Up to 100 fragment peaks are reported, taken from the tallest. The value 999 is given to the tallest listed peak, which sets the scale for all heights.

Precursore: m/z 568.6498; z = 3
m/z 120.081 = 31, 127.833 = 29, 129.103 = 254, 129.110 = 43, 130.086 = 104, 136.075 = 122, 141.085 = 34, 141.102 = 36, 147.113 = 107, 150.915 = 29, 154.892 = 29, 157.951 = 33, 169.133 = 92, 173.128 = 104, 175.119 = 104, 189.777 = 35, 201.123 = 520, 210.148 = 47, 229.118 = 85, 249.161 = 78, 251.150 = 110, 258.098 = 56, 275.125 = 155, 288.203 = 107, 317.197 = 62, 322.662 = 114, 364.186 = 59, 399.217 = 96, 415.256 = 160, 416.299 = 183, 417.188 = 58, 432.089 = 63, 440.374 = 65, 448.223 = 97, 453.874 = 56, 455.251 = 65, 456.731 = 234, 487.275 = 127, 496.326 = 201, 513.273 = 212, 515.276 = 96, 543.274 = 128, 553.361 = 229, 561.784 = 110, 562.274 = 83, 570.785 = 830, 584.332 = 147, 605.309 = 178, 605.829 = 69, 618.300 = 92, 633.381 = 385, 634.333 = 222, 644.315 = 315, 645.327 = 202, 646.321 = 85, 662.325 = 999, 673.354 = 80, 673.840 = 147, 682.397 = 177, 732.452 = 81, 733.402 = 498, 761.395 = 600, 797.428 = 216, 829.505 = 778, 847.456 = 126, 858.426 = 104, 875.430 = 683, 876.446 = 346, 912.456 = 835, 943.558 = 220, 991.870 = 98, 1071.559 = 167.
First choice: RPGYSTVNPVHHLVK
ID confidence: 99%
Other candidates: nothing close
Molecular formula: C77H122N24O20 | Precursor error: +0.5 ppm | Explained intensity: 54% | Protein: Large ribosomal subunit protein uL5m (CAALFM_C207680WA, A0A1D8PHY2) | Organism: Candida albicans | Observed mass: 1702.928 Da | Termini: one end was not made by the enzyme | Residues whose order the peaks leave open: R1-T6, H12-V14
Assignments: 129.103: y1-H2O, 130.086: y1-NH3, 136.075: imm(Y), 147.113: y1, 173.128: TV-CO internal, 201.123: TV internal, 251.150: HL internal, 275.125: HH internal, 317.197: y5(2+), 322.662: b6-H2O(2+), 415.256: y7(2+), 487.275: VHHL internal, 496.326: y4, 543.274: b5-H2O, 584.332: PVHHL internal, 633.381: y5, 634.333: a6, 644.315: b6-H2O, 662.325: b6, 732.452: y6, 733.402: a7, 761.395: b7, 829.505: y7, 875.430: b8, 943.558: y8, 1071.559: b10

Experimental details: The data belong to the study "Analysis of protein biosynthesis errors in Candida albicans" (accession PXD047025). The sample was taken from Candida albicans. Experimental condition: strain: T0; genotype: wild type; material: cells; medium: YPD; time: exponential phase (OD 1.0-1.5). Proteins were subjected to digestion with trypsin. Instrument: Q Exactive.